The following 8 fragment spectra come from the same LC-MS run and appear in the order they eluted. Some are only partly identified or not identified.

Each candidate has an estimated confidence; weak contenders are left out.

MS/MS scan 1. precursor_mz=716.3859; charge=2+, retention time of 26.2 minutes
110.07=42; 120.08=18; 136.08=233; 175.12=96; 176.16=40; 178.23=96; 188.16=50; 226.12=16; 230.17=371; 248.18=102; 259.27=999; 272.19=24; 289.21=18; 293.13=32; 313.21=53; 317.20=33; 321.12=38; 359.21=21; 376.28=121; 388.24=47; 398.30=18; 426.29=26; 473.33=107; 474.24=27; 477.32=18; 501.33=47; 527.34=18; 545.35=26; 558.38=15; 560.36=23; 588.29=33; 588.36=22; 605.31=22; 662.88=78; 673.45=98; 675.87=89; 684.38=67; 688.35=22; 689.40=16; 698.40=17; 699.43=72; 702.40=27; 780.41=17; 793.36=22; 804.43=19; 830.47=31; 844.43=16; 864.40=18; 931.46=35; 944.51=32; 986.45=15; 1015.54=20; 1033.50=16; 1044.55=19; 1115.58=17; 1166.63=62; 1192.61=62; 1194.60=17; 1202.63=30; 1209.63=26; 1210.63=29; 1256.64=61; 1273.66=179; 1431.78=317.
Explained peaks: 175.12 = y1; 230.17 = tag ion; 289.21 = a1; 317.20 = b1; 388.24 = b2; 473.33 = a3; 501.33 = b3; 560.36 = a4; 588.36 = b4; 684.38 = b5-18; 702.40 = b5; 830.47 = b6; 844.43 = y7; 931.46 = y8; 944.51 = b7; 1015.54 = b8; 1044.55 = y9; 1115.58 = y10; 1431.78 = precursor
Sequences that fit:
- (tmt)-SAISNQNAIER | highly likely
Backbone bonds with an ion: 9 of 10
Protein's organism: Bacillus subtilis
Specificity: one end was not made by the enzyme

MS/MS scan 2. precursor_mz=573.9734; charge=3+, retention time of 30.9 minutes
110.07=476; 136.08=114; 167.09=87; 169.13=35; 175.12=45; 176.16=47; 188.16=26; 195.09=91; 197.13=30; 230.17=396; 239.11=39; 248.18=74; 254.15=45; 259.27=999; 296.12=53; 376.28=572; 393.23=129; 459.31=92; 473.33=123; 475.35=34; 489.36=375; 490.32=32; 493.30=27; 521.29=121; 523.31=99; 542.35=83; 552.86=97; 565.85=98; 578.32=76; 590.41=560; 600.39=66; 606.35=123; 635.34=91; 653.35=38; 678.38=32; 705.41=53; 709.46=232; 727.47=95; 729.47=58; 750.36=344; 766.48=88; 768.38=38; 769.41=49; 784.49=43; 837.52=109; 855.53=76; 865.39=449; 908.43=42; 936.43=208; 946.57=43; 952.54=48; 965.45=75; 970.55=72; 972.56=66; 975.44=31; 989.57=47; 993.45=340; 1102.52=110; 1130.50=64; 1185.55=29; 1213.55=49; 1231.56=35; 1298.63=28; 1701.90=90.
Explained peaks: 110.07 = imm H; 136.08 = imm Y; 167.09 = internal GH-28; 195.09 = internal GH; 230.17 = tag ion; 239.11 = internal HT; 376.28 = y1; 393.23 = b1; 489.36 = y2; 493.30 = a2; 521.29 = b2; 578.32 = b3; 590.41 = y3; 635.34 = b4; 709.46 = y4-18; 727.47 = y4; 750.36 = b5; 766.48 = y5-18; 784.49 = y5; 837.52 = y6-18; 855.53 = y6; 865.39 = b6; 908.43 = a7; 936.43 = b7; 952.54 = y7-18; 965.45 = a8; 970.55 = y7; 975.44 = b8-18; 993.45 = b8; 1102.52 = a9; 1130.50 = b9; 1213.55 = b10-18; 1231.56 = b10
Sequences that fit:
- (tmt)-YQGGN(deam)N(deam)AGHTIK(tmt) | almost certain
Backbone bonds with an ion: 11 of 11
Protein's organism: Bacillus subtilis

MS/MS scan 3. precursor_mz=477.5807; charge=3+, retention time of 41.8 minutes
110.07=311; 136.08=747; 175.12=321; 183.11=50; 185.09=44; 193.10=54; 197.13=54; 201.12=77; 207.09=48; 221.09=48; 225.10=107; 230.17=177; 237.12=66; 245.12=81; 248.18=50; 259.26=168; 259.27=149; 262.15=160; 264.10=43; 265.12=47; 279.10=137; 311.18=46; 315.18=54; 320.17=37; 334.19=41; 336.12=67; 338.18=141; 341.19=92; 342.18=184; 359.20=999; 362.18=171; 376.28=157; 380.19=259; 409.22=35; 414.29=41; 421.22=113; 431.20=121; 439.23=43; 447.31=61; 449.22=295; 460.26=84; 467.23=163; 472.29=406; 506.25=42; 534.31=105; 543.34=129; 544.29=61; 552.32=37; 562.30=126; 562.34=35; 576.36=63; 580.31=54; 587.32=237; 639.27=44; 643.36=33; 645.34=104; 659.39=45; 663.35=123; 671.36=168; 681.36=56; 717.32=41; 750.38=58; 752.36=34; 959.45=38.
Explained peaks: 110.07 = imm H; 136.08 = imm Y; 175.12 = y1; 183.11 = internal SI-18; 185.09 = internal PS; 201.12 = internal SI; 207.09 = internal HS-18; 225.10 = internal HS; 237.12 = internal TY-28; 245.12 = y2-17; 262.15 = y2; 265.12 = internal TY; 279.10 = internal YD; 320.17 = internal LHS-18; 338.18 = internal LHS; 341.19 = y3-18; 342.18 = y3-17; 359.20 = y3; 362.18 = b3-18; 380.19 = b3; 439.23 = a4; 449.22 = b4-18; 467.23 = b4; 472.29 = y4; 552.32 = a5; 562.30 = b5-18; 580.31 = b5; 587.32 = y5; 663.35 = b6-18; 681.36 = b6; 750.38 = y6; 959.45 = b8
Sequences that fit:
- ELHSITYDLPSR | almost certain
Backbone bonds with an ion: 9 of 11
Protein's organism: Bacillus subtilis

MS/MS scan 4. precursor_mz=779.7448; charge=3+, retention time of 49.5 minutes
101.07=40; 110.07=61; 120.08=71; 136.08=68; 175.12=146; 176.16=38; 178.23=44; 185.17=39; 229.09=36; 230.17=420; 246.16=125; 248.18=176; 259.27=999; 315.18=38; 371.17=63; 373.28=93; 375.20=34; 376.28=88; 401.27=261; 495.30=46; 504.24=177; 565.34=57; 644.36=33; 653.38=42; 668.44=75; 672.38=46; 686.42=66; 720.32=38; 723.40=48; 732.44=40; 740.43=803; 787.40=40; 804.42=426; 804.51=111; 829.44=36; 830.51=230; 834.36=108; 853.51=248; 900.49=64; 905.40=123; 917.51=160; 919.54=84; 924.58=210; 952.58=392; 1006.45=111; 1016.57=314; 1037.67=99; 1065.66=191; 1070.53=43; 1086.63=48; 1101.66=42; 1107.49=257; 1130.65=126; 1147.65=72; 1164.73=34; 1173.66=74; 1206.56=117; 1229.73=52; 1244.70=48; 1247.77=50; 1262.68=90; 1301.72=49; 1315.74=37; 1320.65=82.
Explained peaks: 175.12 = y1; 230.17 = tag ion; 246.16 = y2; 375.20 = y3; 504.24 = y4; 565.34 = b8^2+; 720.32 = y6; 740.43 = b5-64; 787.40 = b5-17; 804.42 = b5; 834.36 = y7; 853.51 = b6-64; 900.49 = b6-17; 905.40 = y8; 917.51 = b6; 952.58 = b7-64; 1006.45 = y9; 1016.57 = b7; 1065.66 = b8-64; 1107.49 = y10; 1164.73 = b9-64; 1206.56 = y11
Sequences that fit:
- (tmt)-VRGM(ox)DIVIVTTANTDEEAR isolated at M+2 | almost certain
Backbone bonds with an ion: 13 of 18
Protein's organism: Bacillus subtilis

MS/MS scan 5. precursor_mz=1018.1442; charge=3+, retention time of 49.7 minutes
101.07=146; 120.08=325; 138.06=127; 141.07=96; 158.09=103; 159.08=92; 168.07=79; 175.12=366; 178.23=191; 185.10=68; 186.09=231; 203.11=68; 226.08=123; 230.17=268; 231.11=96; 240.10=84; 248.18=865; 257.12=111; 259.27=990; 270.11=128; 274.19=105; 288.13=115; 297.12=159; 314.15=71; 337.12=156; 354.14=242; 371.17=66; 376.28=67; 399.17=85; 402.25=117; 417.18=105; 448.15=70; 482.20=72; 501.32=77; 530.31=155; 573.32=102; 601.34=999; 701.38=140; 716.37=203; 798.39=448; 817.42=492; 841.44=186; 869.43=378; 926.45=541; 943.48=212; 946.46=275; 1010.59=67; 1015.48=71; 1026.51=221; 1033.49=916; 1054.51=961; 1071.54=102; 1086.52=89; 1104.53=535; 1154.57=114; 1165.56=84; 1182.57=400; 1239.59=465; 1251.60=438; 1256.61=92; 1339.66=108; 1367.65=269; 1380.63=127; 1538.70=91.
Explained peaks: no assignments
Sequences that fit: unassigned

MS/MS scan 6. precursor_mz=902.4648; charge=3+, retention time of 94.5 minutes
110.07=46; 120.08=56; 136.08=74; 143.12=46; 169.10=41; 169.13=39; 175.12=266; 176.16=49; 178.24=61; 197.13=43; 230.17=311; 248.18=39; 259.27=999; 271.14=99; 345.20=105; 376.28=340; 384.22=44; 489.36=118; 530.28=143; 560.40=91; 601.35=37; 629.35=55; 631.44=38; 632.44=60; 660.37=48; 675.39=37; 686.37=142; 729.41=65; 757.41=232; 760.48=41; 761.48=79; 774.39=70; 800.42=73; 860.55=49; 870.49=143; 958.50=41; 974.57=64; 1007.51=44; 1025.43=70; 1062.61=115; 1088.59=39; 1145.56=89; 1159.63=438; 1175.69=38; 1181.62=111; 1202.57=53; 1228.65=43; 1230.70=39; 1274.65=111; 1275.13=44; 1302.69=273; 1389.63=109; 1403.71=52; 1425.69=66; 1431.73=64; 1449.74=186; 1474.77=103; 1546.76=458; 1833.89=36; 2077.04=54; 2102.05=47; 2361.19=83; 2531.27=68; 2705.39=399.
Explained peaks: 175.12 = y1; 230.17 = tag ion; 271.14 = internal NVG; 345.20 = b1; 530.28 = b3; 601.35 = a4; 629.35 = b4; 660.37 = y6; 686.37 = b5; 729.41 = a6; 757.41 = b6; 870.49 = b7; 1159.63 = y11; 1302.69 = b11; 1403.71 = y13; 1431.73 = b12; 1546.76 = b13; 1833.89 = b16; 2077.04 = y20; 2361.19 = y23; 2531.27 = b23; 2705.39 = precursor
Sequences that fit:
- (tmt)-DANVGAIPVVDEDGETLVGIVTDR, carrying a sodium ion in place of a proton (+21.982 Da) at an undetermined site | highly likely
Protein's organism: Bacillus subtilis

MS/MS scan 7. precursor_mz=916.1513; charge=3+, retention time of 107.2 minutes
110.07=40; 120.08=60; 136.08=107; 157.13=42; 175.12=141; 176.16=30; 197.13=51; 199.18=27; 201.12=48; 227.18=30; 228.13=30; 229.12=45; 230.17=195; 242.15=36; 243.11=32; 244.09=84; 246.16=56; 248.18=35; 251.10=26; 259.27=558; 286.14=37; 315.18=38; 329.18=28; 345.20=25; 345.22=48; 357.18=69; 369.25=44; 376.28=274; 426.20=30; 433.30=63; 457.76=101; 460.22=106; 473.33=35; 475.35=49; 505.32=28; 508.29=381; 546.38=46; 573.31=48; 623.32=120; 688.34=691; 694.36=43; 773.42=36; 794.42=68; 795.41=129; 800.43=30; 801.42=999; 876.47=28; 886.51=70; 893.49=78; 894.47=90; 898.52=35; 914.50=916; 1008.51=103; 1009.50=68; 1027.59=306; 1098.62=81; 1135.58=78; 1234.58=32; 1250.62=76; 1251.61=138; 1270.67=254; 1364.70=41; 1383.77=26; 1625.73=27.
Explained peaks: 136.08 = imm Y; 175.12 = y1; 199.18 = internal LL-28; 201.12 = internal VT; 227.18 = internal LL; 228.13 = internal LN; 229.12 = internal DI; 230.17 = tag ion; 242.15 = internal LAG; 243.11 = internal NQ; 244.09 = internal AGD; 246.16 = y2; 286.14 = internal GDL; 345.20 = b1; 345.22 = y3; 357.18 = internal LAGD; 460.22 = b2; 508.29 = y4; 573.31 = b3; 623.32 = y5; 688.34 = b4; 694.36 = y6; 773.42 = a5; 795.41 = y7; 801.42 = b5; 886.51 = a6; 894.47 = y8; 914.50 = b6; 1008.51 = y9; 1027.59 = b7; 1098.62 = b8; 1250.62 = y11; 1270.67 = b10; 1383.77 = b11
Sequences that fit:
- (tmt)-DDIDLLLAGDLLNQNVTAN(deam)YVAR | almost certain
Backbone bonds with an ion: 20 of 22
Protein's organism: Bacillus subtilis

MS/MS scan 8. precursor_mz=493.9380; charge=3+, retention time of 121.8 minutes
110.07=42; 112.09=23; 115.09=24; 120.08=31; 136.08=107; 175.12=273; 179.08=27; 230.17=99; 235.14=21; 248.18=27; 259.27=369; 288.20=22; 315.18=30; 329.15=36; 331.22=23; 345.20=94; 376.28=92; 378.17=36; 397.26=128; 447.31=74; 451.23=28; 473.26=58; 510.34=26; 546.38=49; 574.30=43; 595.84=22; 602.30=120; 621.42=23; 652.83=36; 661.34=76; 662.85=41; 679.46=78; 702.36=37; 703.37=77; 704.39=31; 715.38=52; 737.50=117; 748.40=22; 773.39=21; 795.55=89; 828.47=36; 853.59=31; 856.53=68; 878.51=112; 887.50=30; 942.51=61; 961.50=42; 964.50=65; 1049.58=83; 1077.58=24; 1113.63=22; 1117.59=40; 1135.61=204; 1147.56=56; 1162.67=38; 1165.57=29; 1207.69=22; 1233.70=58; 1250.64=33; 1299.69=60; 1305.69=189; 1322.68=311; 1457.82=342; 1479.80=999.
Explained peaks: no assignments
Sequences that fit: unassigned

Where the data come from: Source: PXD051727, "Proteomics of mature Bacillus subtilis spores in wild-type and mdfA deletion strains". The sample was prepared from Bacillus subtilis PY79. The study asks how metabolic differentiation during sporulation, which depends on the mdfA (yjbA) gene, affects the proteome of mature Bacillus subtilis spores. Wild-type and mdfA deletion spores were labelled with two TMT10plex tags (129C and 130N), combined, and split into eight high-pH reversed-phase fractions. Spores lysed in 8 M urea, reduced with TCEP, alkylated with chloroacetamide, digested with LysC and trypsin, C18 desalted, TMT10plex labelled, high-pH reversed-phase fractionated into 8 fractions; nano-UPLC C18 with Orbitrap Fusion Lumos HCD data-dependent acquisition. Experimental condition: strain: PY79; material: mature spores; extract: high pH reversed-phase peptide fraction; fraction: 2. The protease here was trypsin.